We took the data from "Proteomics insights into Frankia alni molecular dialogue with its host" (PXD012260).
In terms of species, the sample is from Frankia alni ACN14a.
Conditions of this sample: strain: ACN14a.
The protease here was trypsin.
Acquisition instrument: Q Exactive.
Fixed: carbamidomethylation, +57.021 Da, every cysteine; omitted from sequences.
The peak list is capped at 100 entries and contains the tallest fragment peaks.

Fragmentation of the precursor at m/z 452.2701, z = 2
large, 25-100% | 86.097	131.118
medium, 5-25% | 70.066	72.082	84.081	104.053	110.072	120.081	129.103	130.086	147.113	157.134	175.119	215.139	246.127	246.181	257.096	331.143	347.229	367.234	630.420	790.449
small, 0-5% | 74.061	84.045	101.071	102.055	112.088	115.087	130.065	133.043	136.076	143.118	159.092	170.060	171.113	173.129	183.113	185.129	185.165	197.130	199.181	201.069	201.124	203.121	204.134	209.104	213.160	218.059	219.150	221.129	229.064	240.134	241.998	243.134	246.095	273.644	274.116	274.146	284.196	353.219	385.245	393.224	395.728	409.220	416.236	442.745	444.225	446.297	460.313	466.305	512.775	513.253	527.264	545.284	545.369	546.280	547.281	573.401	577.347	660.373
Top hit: LCGLITVK
Posterior probability: 99%
Modifications: only the fixed ones
Elemental formula: C40H74N10O11S
Calculated mass: 902.5259 Da
Precursor mass error: -0.3 ppm
Intensity explained: 58%
Cleavages seen: 7 of 7
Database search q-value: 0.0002
Source protein: Inosine-5'-monophosphate dehydrogenase (guaB, Q0RRL5)
Fragment assignments: 72.08 immonium V, 74.06 immonium T, 84.08 immonium K-NH3, 86.10 immonium L/I, 129.10 y1-H2O, 130.09 y1-NH3, 133.04 immonium C(cam), 143.12 internal GL-CO, 147.11 y1, 171.11 internal GL, 173.13 internal TV-CO, 183.11 internal TV-H2O, 197.13 internal IT-H2O, 201.12 internal TV, 215.14 internal IT, 218.06 internal CG, 246.13 a2, 246.18 y2, 284.20 internal GLI, 331.14 b3, 347.23 y3, 385.25 internal GLIT, 395.73 y7++, 444.23 b4, 460.31 y4, 573.40 y5, 630.42 y6, 790.45 y7